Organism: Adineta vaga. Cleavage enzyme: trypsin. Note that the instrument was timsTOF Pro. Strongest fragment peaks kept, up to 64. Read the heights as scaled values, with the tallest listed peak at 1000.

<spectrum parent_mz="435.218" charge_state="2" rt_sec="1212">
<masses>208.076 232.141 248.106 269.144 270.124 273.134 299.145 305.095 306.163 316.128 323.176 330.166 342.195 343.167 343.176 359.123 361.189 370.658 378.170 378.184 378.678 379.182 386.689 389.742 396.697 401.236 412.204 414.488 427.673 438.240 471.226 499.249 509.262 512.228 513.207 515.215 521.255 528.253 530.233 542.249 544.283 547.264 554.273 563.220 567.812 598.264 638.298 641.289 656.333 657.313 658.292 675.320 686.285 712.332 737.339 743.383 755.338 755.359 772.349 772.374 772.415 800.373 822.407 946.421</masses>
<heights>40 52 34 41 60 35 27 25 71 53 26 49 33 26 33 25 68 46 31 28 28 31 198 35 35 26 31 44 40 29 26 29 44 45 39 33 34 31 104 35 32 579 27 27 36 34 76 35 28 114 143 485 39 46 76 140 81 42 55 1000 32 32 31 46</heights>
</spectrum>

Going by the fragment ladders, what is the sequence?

Precursor at m/z 435.218 and 2+, hence neutral mass 868.421 Da.

From the C-terminus, the y series, with water plus one proton (19.018) as its origin:
y2 232.141: +213.123 = possibly G + R, or N + V
y3 361.189: +129.048 = E
y4 547.264: +186.075 = W
y5 675.320: +128.056 = Q
y6 772.374: +97.054 = P
Delta (MH+ - last y): 97.05 = P

The b ladder begins at 1.007 (a proton) and is read from the N-terminus:
b ion 323.176: +322.169 = an unassigned stretch
b ion 638.298: +315.122 = possibly E + W
How far from the last b ion to MH+ minus water? 213.12 = possibly G + R, or N + V

That gives PPQWE[213.123 Da]; these steps do not settle the rest.

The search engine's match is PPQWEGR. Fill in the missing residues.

- GR: calculated 213.123, observed 213.123
The peptide's calculated mass is 868.419 Da.

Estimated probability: 0.99
Peak assignments: 232.141 y2; 361.189 y3; 547.264 y4; 675.320 y5; 772.374 y6; 386.689 y6^2; 323.176 b3; 638.298 b5; 343.176 y3-H2O; 530.233 y4-NH3; 657.313 y5-H2O; 658.292 y5-NH3; 755.338 y6-NH3; 378.184 y6-NH3^2; 316.128 internal-WE; 598.264 internal-PQWEG